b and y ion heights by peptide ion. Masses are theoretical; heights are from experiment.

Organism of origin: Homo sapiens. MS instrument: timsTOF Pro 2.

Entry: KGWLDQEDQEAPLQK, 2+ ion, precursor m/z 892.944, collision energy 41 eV
	372.2030 / 62 = b3
	485.2871 / 38 = b4
	485.3082 / 100 = y4
	556.3453 / 28 = y5
	600.3140 / 43 = b5
	728.3726 / 38 = b6
	813.4465 / 37 = y7
	857.4152 / 44 = b7
	928.4734 / 43 = y8
	972.4421 / 46 = b8
	1229.5433 / 34 = b10
	1413.6857 / 30 = y12

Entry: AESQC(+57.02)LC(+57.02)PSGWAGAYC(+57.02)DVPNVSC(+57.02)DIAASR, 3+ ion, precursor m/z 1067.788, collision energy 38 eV
	595.2852 / 100 = y11^2+
	849.3229 / 84 = b7
	863.8798 / 99 = y15^2+
	879.3989 / 52 = y8
	963.4277 / 95 = y18^2+
	978.4673 / 95 = y9
	1090.4292 / 48 = b10
	1189.5630 / 94 = y11
	1393.5931 / 64 = y25^2+
	1403.6583 / 32 = y13

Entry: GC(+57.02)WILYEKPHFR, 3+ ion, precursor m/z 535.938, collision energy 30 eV
	218.0594 / 41 = b2
	342.7007 / 77 = y5^2+
	404.1387 / 56 = b3
	407.2219 / 56 = y6^2+
	459.2463 / 53 = y3
	488.7536 / 34 = y7^2+
	517.2228 / 47 = b4
	545.2957 / 100 = y8^2+
	556.2991 / 51 = y4
	601.8376 / 56 = y9^2+
	630.3068 / 38 = b5
	684.3940 / 42 = y5
	694.8773 / 52 = y10^2+
	813.4366 / 29 = y6
	976.4999 / 48 = y7
	1089.5840 / 21 = y8
	1202.6681 / 46 = y9

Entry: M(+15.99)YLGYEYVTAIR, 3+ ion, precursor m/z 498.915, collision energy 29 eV
	311.1060 / 86 = b2
	359.2401 / 100 = y3
	460.2878 / 79 = y4
	644.2748 / 14 = b5
	722.4196 / 39 = y6
	851.4622 / 74 = y7

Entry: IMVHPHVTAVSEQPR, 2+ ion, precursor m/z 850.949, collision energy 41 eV
	481.2592 / 100 = b4
	616.3049 / 39 = y5
	715.3708 / 38 = b6
	715.3734 / 41 = y6
	814.4393 / 43 = b7
	887.4581 / 33 = y8
	986.5240 / 15 = y9
	1085.5924 / 30 = b10
	1123.5854 / 35 = y10
	1220.6382 / 47 = y11

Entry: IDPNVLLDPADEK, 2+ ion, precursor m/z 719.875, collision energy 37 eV
	276.1554 / 28 = y2
	391.1823 / 33 = y3
	440.2140 / 40 = b4
	462.2195 / 42 = y4
	539.2824 / 73 = b5
	559.2722 / 100 = y5
	652.3665 / 48 = b6
	674.2991 / 38 = y6
	765.4505 / 20 = b7
	787.3832 / 65 = y7
	880.4775 / 21 = b8
	900.4673 / 32 = y8
	999.5357 / 12 = y9
	1048.5674 / 30 = b10
	1113.5786 / 27 = y10
	1210.6313 / 17 = y11
	1325.6583 / 5 = y12

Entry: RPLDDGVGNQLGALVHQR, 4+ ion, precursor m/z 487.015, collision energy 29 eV
	220.6219 / 39 = y3^2+
	362.2166 / 49 = y6^2+
	367.2452 / 42 = b3
	390.7274 / 67 = y7^2+
	440.2365 / 100 = y3
	447.2694 / 53 = y8^2+
	539.3049 / 76 = y4
	597.2991 / 78 = b5
	652.3889 / 27 = y5
	654.3206 / 26 = b6
	723.4260 / 67 = y6
	753.3890 / 40 = b7
	753.4072 / 24 = b15^2+
	780.4475 / 97 = y7
	810.4105 / 32 = b8
	893.5316 / 42 = y8

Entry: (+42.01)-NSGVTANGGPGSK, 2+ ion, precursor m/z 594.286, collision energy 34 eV
	291.1663 / 100 = y3
	301.1143 / 64 = b3
	501.2303 / 42 = b5
	502.2620 / 100 = y6
	616.3049 / 32 = y7
	687.3420 / 88 = y8
	800.3533 / 46 = b9
	887.4581 / 75 = y10

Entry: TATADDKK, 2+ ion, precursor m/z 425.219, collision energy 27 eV
	274.1397 / 86 = b3
	390.2347 / 73 = y3
	505.2617 / 100 = y4
	576.2988 / 59 = y5
	677.3464 / 55 = y6

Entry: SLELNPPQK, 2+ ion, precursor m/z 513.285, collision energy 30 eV
	201.1234 / 5 = b2
	330.1660 / 24 = b3
	443.2500 / 7 = b4
	583.3198 / 100 = y5
	696.4039 / 26 = y6
	825.4465 / 86 = y7
	938.5306 / 4 = y8

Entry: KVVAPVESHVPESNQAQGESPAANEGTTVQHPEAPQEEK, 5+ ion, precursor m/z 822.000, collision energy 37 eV
	398.2762 / 27 = b4
	474.2691 / 98 = b9^2+
	523.8033 / 93 = b10^2+
	533.2566 / 67 = y4
	572.3297 / 69 = b11^2+
	594.3973 / 59 = b6
	630.3093 / 79 = y5
	636.8510 / 79 = b12^2+
	701.3464 / 46 = y6
	723.4399 / 17 = b7
	737.3884 / 57 = b14^2+
	775.8759 / 76 = y14^2+
	801.4177 / 66 = b15^2+
	830.3890 / 14 = y7
	836.9363 / 67 = b16^2+
	840.3972 / 85 = y15^2+
	897.4186 / 69 = y16^2+
	900.9656 / 78 = b17^2+
	927.4418 / 60 = y8
	929.4763 / 95 = b18^2+
	932.9372 / 78 = y17^2+
	947.5309 / 53 = b9
	968.4557 / 88 = y18^2+
	993.9976 / 64 = b19^2+
	1016.9822 / 85 = y19^2+
	1037.5137 / 90 = b20^2+
	1046.5994 / 44 = b10
	1060.4982 / 50 = y20^2+
	1125.0194 / 52 = y21^2+
	1143.6521 / 47 = b11
	1153.5302 / 74 = y22^2+
	1157.0771 / 100 = b23^2+
	1192.5593 / 34 = y10
	1272.6947 / 28 = b12
	1291.6277 / 33 = y11

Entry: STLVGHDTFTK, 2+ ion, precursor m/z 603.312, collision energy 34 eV
	248.1605 / 100 = y2
	401.2395 / 66 = b4
	595.3198 / 97 = b6
	710.3468 / 7 = b7
	748.3624 / 71 = y6
	805.3839 / 28 = y7
	904.4523 / 54 = y8
	1017.5364 / 33 = y9

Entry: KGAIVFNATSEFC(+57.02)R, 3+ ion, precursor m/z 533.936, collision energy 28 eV
	335.1496 / 12 = y2
	365.7159 / 54 = b7^2+
	370.2449 / 65 = b4
	451.7584 / 79 = b9^2+
	469.3133 / 79 = b5
	482.2180 / 100 = y3
	611.2606 / 54 = y4
	616.3817 / 79 = b6
	698.2927 / 93 = y5
	730.4246 / 56 = b7
	799.3403 / 41 = y6
	801.4617 / 45 = b8
	870.3774 / 31 = y7
	902.5094 / 26 = b9
	984.4203 / 8 = y8
	989.5414 / 45 = b10
	1118.5841 / 32 = b11

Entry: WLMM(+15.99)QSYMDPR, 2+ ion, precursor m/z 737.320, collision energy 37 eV
	272.1717 / 100 = y2
	300.1707 / 16 = b2
	387.1987 / 16 = y3
	431.2112 / 32 = b3
	518.2391 / 20 = y4
	578.2465 / 24 = b4
	681.3025 / 10 = y5
	706.3051 / 11 = b5
	768.3345 / 18 = y6
	793.3372 / 13 = b6
	896.3931 / 25 = y7
	956.4005 / 11 = b7
	1043.4285 / 11 = y8
	1174.4690 / 14 = y9
	1202.4679 / 13 = b9